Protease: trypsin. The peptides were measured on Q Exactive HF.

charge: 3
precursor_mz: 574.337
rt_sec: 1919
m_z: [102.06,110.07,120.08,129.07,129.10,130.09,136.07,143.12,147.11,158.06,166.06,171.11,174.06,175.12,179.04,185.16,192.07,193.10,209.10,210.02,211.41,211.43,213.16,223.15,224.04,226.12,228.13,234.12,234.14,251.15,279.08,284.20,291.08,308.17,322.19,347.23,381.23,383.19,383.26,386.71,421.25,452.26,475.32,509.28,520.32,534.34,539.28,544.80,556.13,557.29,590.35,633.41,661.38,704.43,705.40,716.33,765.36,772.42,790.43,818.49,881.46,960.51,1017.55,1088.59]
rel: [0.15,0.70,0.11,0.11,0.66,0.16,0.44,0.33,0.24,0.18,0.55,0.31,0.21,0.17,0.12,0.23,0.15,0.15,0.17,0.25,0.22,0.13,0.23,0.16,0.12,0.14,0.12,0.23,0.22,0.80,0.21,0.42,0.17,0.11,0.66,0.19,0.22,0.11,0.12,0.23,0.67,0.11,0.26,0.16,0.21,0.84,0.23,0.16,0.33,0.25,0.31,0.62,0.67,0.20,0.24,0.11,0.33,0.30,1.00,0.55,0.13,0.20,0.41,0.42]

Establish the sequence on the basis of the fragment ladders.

Taking the precursor at m/z 574.337 with its charge of 3+, we get a neutral mass of 1719.989 Da.

Here is the y series, read from the C-terminus and starting from water plus a proton (19.018):
y1 147.11: +128.09 = K
y2 234.14: +87.03 = S
y3 347.23: +113.09 = L/I
y4 475.32: +128.09 = K
y5 590.35: +115.03 = D
y6 661.38: +71.03 = A
y7 790.43: +129.05 = E
y? 1017.55: +227.12 = a gap (could be A + R, or L/I + N, or Q + V, in either order)
y? 1088.59: +71.04 = A
Beyond the last y ion, up to the whole peptide (MH+): 632.41 = a gap that this step does not resolve

b ions in order from the N-terminus, measured from a proton (1.007):
b2 251.15: +250.14 = a gap (could be H + L/I, in either order)
b3 322.19: +71.04 = A
b4 421.25: +99.06 = V
b5 534.34: +113.09 = L/I
b6 633.41: +99.07 = V
b? 818.49: +185.08 = a gap (could be A + N, or G + Q, in either order)

Joining the ladders at b 818.49 and y 1017.55: 114.04 = possibly N, or G + G
Joining the ladders at b 818.49 and y 790.43: 113.08 = L/I

Putting the steps together: [250.14]AVLVA[114.04]LEADKLSK. This is not a full sequence. L is written for L/I.

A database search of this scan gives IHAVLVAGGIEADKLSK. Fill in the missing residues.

- IH: calculated 250.143, observed 250.14
- GG: calculated 114.043, observed 114.04
Calculated mass 1719.988 Da; observed 1719.989 Da.

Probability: 99%
Matched peaks:
mz,ion
102.06,E immonium
110.07,H immonium
129.07,internal-AG
129.10,y1-H2O
130.09,y1-NH3
143.12,internal-AV-CO
147.11,y1
171.11,internal-AV
185.16,internal-VL-CO
209.10,internal-HA
213.16,internal-VL
223.15,a2
228.13,internal-VAG
234.14,y2
251.15,b2
284.20,internal-AVL
308.17,internal-HAV
322.19,b3
347.23,y3
381.23,b8 2+
383.26,internal-AVLV
386.71,y7-H2O 2+
421.25,b4
452.26,y8 2+
475.32,y4
509.28,y10 2+
534.34,b5
544.80,y11 2+
590.35,y5
633.41,b6
661.38,y6
772.42,y7-H2O
790.43,y7
818.49,b9
1017.55,y10
1088.59,y11